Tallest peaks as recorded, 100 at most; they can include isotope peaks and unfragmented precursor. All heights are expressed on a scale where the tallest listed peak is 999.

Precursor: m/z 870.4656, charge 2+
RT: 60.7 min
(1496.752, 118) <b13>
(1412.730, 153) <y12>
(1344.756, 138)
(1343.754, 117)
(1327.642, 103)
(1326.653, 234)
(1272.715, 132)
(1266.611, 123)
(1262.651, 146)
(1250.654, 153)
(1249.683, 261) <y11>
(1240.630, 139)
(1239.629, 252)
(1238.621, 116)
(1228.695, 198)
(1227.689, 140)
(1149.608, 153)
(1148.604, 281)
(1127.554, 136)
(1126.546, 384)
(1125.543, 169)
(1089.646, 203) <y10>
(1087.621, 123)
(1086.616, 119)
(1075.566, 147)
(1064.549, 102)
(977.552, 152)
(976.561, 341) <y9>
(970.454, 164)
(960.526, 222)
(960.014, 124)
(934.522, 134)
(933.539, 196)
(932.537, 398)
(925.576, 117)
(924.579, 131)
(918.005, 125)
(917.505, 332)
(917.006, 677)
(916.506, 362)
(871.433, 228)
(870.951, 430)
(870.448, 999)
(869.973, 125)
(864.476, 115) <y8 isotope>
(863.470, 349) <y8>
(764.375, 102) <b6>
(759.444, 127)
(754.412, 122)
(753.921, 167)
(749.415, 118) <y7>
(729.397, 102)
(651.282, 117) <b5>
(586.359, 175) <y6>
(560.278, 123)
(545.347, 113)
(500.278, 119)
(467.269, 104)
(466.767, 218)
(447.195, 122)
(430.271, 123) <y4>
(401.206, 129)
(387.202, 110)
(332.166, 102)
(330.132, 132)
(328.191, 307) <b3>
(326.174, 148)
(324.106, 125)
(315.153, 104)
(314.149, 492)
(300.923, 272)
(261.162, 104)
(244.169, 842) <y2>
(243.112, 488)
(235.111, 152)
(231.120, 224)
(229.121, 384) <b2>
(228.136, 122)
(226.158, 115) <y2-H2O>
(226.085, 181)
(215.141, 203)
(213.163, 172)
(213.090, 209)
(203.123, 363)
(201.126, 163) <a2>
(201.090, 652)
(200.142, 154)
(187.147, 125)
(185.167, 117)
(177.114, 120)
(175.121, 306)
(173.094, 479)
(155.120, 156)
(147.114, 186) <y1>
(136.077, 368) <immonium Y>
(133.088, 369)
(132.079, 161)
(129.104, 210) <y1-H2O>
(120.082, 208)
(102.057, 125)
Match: IDVYC[Carbamidomethyl]LINYGVSVPK - secure
Mods: carbamidomethylation on C5 | Chemical formula: C80H126N18O23S | Monoisotopic mass: 1738.8964 Da | Matched intensity: 22% | Bonds covered: 11 of 14 | Species: Carnobacterium maltaromaticum | Order not shown by the fragments: I1-D2, G10-V11, S12-V13

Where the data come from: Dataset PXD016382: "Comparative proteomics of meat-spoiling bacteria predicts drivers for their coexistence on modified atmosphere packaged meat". Sample conditions: material: bacterial cells; medium: meat simulation medium; time: exponential growth phase. Protein digestion was performed with trypsin. Spectra from Q Exactive HF-X, fragmentation method HCD.